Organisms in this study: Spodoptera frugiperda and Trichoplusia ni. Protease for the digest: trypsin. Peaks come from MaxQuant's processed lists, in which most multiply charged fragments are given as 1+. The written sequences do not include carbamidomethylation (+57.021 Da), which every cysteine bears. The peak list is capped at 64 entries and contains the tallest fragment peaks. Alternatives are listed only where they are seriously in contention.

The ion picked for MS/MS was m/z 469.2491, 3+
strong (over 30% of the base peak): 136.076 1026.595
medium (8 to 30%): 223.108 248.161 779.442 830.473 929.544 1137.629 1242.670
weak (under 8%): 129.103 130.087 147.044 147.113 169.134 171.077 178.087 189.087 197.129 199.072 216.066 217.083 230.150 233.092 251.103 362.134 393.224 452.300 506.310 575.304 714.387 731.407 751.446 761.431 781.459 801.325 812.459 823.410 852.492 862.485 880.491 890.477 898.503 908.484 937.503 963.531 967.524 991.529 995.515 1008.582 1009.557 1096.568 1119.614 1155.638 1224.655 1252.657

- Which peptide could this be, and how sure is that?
  YSEPVVRPTETK, 0.99

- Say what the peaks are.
  147.113 [y1+] | 248.161 [y2+] | 575.304 [y5+] | 731.407 [y6+] | 830.473 [y7+] | 929.544 [y8+] | 1026.595 [y9+] | 1155.638 [y10+] | 1242.670 [y11+] | 251.103 [b2+] | 129.103 [y1-H2O+] | 130.087 [y1-NH3+] | 230.150 [y2-H2O+] | 812.459 [y7-H2O+] | 1008.582 [y9-H2O+] | 1137.629 [y10-H2O+] | 1224.655 [y11-H2O+] | 233.092 [b2-H2O+] | 362.134 [b3-H2O+] | 223.108 [a2+] | 169.134 [internal-PV-CO] | 189.087 [internal-SE-CO] | 197.129 [internal-PV] | 199.072 [internal-SE-H2O] | 217.083 [internal-SE] | 452.300 [internal-PVVR] | 136.076 [imm. Y]

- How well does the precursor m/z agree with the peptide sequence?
  Error in ppm: +0.4 (calculated m/z 469.2489).

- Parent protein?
  Tripeptidyl-peptidase 2 (LOC113501996, A0A7E5WG84, Trichoplusia ni), residues 880 to 891.